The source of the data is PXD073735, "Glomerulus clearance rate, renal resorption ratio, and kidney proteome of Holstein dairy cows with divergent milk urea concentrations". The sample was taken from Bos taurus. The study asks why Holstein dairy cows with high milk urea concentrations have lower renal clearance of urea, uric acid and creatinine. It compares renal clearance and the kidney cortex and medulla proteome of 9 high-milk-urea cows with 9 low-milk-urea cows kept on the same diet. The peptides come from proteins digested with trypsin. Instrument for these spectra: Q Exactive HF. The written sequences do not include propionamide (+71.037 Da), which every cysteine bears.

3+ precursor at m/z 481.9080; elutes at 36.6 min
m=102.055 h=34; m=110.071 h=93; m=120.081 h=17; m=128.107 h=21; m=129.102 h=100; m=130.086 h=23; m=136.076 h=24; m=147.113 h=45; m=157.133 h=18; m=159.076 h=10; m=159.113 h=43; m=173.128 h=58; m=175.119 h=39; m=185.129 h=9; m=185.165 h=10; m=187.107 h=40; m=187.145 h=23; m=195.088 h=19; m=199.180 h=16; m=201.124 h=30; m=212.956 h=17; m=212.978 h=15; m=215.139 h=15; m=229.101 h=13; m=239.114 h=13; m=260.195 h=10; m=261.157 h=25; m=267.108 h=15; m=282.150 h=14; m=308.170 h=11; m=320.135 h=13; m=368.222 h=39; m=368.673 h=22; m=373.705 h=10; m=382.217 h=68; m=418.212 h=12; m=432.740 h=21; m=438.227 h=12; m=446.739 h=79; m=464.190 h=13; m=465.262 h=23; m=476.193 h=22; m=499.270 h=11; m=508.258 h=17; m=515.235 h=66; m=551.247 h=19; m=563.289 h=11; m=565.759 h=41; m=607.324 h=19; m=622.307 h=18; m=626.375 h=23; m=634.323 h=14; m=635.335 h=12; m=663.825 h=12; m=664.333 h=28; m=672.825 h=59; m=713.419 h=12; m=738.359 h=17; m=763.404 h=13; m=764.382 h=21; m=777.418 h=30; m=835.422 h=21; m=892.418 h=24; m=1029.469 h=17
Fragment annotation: y1 +K (147.113); y2 +L (260.195); y5 +EAC (634.323); y7 +EE (892.418); y8 +H (1029.469); y8++ (515.235); y9++ +T (565.759); y10++ +L (622.307); y11++ +T (672.825); b2 +VT (201.124); y1-H2O (129.102); y1-NH3 (130.086); y11-H2O++ (663.825); a2 (173.128); imm. E (102.055); imm. H (110.071)
Best hit: VTLTHEEEACLK - 0.99
PTMs: only the fixed ones; Chemical formula: C61H102N16O22S; Precursor mass error: -3.7 ppm; Intensity explained: 39%; Cleavages seen: 8 of 11; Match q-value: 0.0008; Neutral mass: 1442.702 Da